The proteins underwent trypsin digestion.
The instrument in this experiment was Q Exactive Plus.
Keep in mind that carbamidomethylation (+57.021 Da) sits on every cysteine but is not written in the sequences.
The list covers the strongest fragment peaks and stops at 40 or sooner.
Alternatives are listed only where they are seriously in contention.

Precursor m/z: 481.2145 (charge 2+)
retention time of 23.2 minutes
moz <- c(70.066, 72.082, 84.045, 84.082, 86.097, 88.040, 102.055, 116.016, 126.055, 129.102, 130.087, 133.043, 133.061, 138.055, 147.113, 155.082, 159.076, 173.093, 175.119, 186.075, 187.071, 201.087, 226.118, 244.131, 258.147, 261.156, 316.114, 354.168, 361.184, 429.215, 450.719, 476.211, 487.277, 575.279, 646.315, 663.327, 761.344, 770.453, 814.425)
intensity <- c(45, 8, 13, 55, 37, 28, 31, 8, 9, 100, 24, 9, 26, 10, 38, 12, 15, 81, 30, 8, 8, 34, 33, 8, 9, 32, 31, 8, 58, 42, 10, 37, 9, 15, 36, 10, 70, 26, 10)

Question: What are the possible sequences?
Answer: AEDAVDGER, probability 99%

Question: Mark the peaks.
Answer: 72.082 Imm-V; 84.045 Imm-E-18; 88.040 Imm-D; 102.055 Imm-E; 173.093 a2; 175.119 y1; 201.087 b2; 316.114 b3; 361.184 y3; 476.211 y4; 575.279 y5; 646.315 y6; 761.344 y7

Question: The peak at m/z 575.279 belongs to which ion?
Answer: The peak at m/z 575.279 is the ion y5, which here means the last 5 residues (VDGER), charge 1+.